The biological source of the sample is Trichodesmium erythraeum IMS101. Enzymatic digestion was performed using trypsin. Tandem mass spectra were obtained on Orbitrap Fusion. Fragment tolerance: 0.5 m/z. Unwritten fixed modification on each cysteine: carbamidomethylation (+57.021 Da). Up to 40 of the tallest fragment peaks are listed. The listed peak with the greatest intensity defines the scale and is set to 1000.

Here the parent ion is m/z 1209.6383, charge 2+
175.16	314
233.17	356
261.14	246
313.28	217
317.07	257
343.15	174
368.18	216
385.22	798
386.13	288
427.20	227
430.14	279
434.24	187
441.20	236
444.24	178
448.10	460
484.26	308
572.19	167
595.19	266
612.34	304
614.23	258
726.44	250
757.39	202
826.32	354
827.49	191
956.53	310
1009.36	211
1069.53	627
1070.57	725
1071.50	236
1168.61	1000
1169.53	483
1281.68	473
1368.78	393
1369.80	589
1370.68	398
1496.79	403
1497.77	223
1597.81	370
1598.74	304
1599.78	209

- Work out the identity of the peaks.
  175.16 (y1), 385.22 (y3), 484.26 (y4), 612.34 (y5), 826.32 (y7), 1069.53 (y9), 1168.61 (y10), 1281.68 (y11), 1368.78 (y12), 1496.79 (y13), 1597.81 (y14), 261.14 (b2), 368.18 (y3-NH3), 233.17 (a2), 386.13 (y3+i), 827.49 (y7+i), 1169.53 (y10+i), 1497.77 (y13+i), 1598.74 (y14+i)

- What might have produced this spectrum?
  {"IFMSNDITQSLVNETIQVPIR": 0.99}

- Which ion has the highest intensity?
  The peak at m/z 1168.61 belongs to y10, i.e. the last 10 residues (VNETIQVPIR), charge 1+.

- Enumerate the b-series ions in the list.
  b2.

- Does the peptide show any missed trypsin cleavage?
  No.